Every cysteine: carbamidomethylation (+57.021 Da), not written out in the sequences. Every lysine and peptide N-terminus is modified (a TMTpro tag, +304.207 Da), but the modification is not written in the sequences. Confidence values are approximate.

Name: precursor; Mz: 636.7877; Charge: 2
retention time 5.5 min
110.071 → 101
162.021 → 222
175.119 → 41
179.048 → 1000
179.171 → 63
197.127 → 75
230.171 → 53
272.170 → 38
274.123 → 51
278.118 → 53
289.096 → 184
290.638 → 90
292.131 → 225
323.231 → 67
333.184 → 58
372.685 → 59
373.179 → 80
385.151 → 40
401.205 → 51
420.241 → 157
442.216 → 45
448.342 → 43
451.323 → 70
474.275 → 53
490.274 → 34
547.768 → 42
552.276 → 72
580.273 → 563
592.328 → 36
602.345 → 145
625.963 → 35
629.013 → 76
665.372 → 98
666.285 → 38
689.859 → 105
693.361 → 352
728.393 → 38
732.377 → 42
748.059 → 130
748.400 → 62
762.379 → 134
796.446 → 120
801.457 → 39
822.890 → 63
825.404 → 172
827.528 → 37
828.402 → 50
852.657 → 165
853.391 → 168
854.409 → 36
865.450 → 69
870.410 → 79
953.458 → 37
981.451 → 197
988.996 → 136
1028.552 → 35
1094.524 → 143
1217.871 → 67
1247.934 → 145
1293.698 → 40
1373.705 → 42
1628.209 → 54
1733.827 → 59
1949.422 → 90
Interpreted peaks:
179.048: y1
274.123: y2-H2O
289.096: int CQ
292.131: y2
420.241: b1
552.276: a2
580.273: b2
665.372: a3
693.361: b3
853.391: b4
981.451: b5
1094.524: b6
Sequence: DCLCQLC
Posterior probability: 99%
Mods: only the fixed ones
Formula: C44[13C]7H86N12[15N]2O17S3
Theoretical neutral mass: 1271.5633 Da
Error: -1.9 ppm
Share of listed intensity explained: 46%
Backbone bonds with an ion: 6 of 6
Protein: Actin-binding LIM protein 1 (ABLIM1, O14639)
Protein positions: 203-209
Cleavage: one end was not made by the enzyme

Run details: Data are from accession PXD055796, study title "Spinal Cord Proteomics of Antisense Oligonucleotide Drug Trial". Species sampled: Homo sapiens. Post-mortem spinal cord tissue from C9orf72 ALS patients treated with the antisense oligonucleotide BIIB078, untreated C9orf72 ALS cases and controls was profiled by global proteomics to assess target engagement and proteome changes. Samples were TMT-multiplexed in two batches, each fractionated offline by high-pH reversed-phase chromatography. Sample conditions: run type: fraction series; material: spinal cord tissue; extract: high-pH reversed-phase peptide fraction; fraction: 54. The digesting enzyme was trypsin. Instrument and fragmentation method: Orbitrap Astral, HCD.